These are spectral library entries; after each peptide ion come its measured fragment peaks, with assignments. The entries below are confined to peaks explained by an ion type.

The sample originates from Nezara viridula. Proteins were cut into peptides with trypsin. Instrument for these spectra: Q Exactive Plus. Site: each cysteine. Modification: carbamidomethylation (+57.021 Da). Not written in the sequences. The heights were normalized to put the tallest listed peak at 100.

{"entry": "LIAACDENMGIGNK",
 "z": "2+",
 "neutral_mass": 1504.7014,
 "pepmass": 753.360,
 "peak_mz": [115.087,129.102,130.086,133.043,143.081,147.113,185.128,199.180,227.175,232.075,256.165,261.155,276.064,298.212,301.150,303.111,318.177,341.255,347.104,369.248,416.196,431.259,488.282,519.147,569.239,604.756,619.323,640.267,733.368,844.391,862.404,977.433,1137.466,1208.501,1262.503,1279.539],
 "intensity": [4,10,2,10,5,9,5,100,60,2,3,3,4,34,1,7,34,3,2,5,2,5,22,2,12,4,11,2,12,2,12,28,38,37,2,72],
 "label": ["int AA-CO","y1-H2O","y1-NH3","immonium C(cam)","int AA","y1","int IA","a2","b2","int AC","int IAA","y2","int CD","b3","y3-NH3","int AAC","y3","a4","int ACD","b4","int IAAC","y4","y5","int CDEN","y10++","y11++","y6","y12++","y7","y8-H2O","y8","y9","y10","y11","y12-NH3","y12"]}
Confidence: 99%

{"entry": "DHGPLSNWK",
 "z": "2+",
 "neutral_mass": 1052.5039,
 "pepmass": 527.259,
 "peak_mz": [84.081,86.097,101.107,110.071,129.102,130.086,147.113,159.091,195.087,225.098,235.082,253.093,292.103,310.114,316.164,333.192,430.206,447.234,469.745,517.242,518.253,520.253,534.265,589.270,607.287,647.352,703.313,721.327,744.402,783.414,784.397,801.424,879.410,907.397],
 "intensity": [22,10,1,13,19,10,20,28,3,22,9,100,8,21,1,11,1,5,17,3,19,5,9,4,1,1,7,9,19,3,5,54,1,4],
 "label": ["immonium K-NH3","immonium L/I","immonium K","immonium H","y1-H2O","y1-NH3","y1","immonium W","int HG","a2","b2-H2O","b2","b3-H2O","b3","y2-NH3","y2","y3-NH3","y3","y8++","y4-NH3","precursor-H2O++","b5","y4","b6-H2O","b6","y5","b7-H2O","b7","y6","y7-H2O","y7-NH3","y7","a8","b8"]}
Confidence: 99%

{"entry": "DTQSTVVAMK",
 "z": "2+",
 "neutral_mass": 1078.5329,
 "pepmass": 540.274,
 "peak_mz": [84.045,84.081,88.040,101.071,129.102,130.086,147.113,189.087,199.071,217.082,278.153,327.129,349.189,423.232,448.258,547.327,648.371,735.404,846.445,863.461],
 "intensity": [27,48,19,69,51,20,44,69,46,32,19,21,43,30,35,10,33,100,31,29],
 "label": ["immonium Q-NH3","immonium K-NH3","a1","immonium Q","y1-H2O","y1-NH3","y1","a2","b2-H2O","b2","y2","b3-H2O","y3","y8-H2O++","y4","y5","y6","y7","y8-NH3","y8"]}
Confidence: 99%